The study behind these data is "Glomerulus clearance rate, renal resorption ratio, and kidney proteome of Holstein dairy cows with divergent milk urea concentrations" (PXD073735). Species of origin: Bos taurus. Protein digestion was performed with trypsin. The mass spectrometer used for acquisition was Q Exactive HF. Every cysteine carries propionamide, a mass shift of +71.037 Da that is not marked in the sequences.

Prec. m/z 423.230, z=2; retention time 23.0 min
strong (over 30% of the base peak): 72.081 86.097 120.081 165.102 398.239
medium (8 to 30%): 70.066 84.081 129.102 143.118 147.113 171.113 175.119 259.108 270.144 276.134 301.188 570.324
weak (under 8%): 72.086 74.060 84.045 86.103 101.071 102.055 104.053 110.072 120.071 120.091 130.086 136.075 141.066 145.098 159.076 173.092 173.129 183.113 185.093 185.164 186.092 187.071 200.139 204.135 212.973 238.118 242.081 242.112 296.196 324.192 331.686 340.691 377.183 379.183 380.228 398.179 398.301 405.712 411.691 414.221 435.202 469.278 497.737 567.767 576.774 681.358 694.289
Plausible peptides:
  FQTAPPGK (very strong, 99%)
Elemental formula: C39H60N10O11 | Matched intensity: 51% | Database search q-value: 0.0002 | Source protein: Mitochondrial carnitine/acylcarnitine carrier protein (SLC25A20, Q3SZA4) | Position in protein: 237-244 | Taxon: Bos taurus | Neutral mass: 844.445 Da
Annotation: 70.066: Imm-P; 74.060: Imm-T; 84.045: Imm-Q-NH3; 84.081: Imm-K-NH3; 101.071: Imm-Q; 120.081: Imm-F; 129.102: y1-H2O; 130.086: y1-NH3; 145.098: TA-CO internal; 147.113: y1; 173.092: TA internal; 204.135: y2; 259.108: b2-NH3; 270.144: TAP internal; 276.134: b2; 301.188: y3; 340.691: y7-H2O^2; 377.183: b3; 380.228: y4-H2O; 398.239: y4; 414.221: precursor-H2O^2; 469.278: y5; 570.324: y6; 681.358: y7-NH3